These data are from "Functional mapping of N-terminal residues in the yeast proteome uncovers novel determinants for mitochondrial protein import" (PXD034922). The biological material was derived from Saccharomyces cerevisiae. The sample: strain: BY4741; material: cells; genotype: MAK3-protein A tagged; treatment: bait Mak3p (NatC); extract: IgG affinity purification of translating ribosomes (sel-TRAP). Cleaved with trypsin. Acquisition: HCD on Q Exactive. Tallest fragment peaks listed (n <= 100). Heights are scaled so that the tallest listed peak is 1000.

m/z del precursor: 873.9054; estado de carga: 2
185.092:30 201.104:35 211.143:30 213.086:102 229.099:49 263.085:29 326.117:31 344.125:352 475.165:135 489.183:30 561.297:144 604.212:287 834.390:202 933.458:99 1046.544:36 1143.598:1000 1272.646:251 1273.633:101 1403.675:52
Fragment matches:
185.09,a2+
201.10,internal PM-CO
211.14,internal PI
213.09,b2+
229.10,internal PM
263.09,internal MM
326.12,b3-H2O+
344.13,b3+
475.17,b4+
489.18,internal PMME
561.30,y5+
604.21,b5+
834.39,y8+
933.46,y9+
1046.54,y10+
1143.60,y11+
1272.65,y12+
1403.68,y13+
Candidates:
1) DPMMEPIVSADGLSER (near certain)
Theoretical neutral mass: 1745.7964 Da | Bond coverage: 8 of 15 | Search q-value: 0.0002 | From protein: General negative regulator of transcription subunit 2 (CDC36, P06100) | Position in protein: 150-165 | Organism: Saccharomyces cerevisiae | Precursor neutral mass: 1745.796 Da